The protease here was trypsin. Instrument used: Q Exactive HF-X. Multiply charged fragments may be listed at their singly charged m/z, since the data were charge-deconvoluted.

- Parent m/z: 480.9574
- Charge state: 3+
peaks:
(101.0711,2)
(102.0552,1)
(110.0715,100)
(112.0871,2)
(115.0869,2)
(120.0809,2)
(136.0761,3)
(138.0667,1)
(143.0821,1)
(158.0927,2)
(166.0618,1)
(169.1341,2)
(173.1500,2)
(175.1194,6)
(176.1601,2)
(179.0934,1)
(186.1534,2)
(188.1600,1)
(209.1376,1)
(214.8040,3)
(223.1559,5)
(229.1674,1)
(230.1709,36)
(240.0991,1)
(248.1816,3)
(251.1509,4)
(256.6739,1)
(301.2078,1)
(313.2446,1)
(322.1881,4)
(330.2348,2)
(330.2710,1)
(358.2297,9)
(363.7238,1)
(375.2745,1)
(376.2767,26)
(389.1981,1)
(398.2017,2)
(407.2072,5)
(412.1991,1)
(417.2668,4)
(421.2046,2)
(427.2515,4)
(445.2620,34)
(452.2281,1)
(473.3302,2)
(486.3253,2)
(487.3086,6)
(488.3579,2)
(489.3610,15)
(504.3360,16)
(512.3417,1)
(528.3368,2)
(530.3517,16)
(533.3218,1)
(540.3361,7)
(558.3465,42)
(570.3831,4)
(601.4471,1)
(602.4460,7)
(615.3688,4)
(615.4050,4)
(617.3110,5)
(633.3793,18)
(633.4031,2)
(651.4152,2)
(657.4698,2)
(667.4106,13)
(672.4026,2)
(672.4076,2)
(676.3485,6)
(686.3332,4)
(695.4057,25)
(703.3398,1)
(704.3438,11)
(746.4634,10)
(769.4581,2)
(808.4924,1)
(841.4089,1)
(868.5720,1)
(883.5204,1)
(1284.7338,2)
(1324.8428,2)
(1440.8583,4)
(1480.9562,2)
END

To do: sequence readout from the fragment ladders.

Precursor m/z 480.9574, charge 3+, neutral mass 1439.850 Da.

From a start of water plus a proton (19.018), the y ions read from the C-terminal end:
y1 376.2767: +357.2589 = K(+229.16)
y2 504.3360: +128.0593 = Q
y3 633.3793: +129.0433 = E
y4 746.4634: +113.0841 = L/I
y5 883.5204: +137.0570 = H
Final y -> MH+: 557.34 = a gap that this step does not resolve

Series: b; read from: N-terminus; start: a proton (1.007):
b1 358.2297: +357.2224 = Q with the terminal +229.16
b2 445.2620: +87.0323 = S
b3 558.3465: +113.0845 = L/I
b4 695.4057: +137.0592 = H
b5 808.4924: +113.0867 = L/I
MH+ less water exceeds the last b ion by 614.35, corresponding to a gap that this step does not resolve

The peptide assignment is [TMT6plex]-QSIHLEQK[TMT6plex], for which the calculated mass is 1439.850 Da. Telling L from I takes more than these masses.

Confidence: near certain, 99%
Peak assignments:
m/z 101.0711: imm. Q
m/z 102.0552: imm. E
m/z 110.0715: imm. H
m/z 223.1559: int(IH-CO)
m/z 230.1709: intact tag
m/z 251.1509: int(IH)
m/z 330.2348: a1
m/z 358.2297: b1
m/z 376.2767: y1
m/z 417.2668: a2
m/z 427.2515: b2-H2O
m/z 445.2620: b2
m/z 486.3253: y2-H2O
m/z 487.3086: y2-NH3
m/z 504.3360: y2
m/z 530.3517: a3
m/z 533.3218: y7-H2O++
m/z 540.3361: b3-H2O
m/z 558.3465: b3
m/z 615.3688: y3-H2O
m/z 633.3793: y3
m/z 667.4106: a4
m/z 695.4057: b4
m/z 746.4634: y4
m/z 808.4924: b5
m/z 883.5204: y5
m/z 1440.8583: p